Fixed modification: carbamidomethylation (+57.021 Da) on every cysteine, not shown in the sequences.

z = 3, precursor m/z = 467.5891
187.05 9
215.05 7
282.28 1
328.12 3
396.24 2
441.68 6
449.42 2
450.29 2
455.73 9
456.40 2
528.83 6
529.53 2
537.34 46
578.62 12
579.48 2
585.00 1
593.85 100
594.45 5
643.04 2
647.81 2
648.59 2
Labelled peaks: 187.05 = a2, 215.05 = b2, 328.12 = b3, 537.34 = y9^2, 593.85 = y10^2
ID: DVLPEDIVDIHK[+8.0142] - 0.80

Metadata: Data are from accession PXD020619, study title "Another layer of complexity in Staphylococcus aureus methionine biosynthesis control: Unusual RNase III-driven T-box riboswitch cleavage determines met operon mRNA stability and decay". The biological material was derived from Staphylococcus aureus subsp. aureus str. Newman. Protease: trypsin. These are CID spectra. The fragment scans are low resolution (about ±0.5 m/z).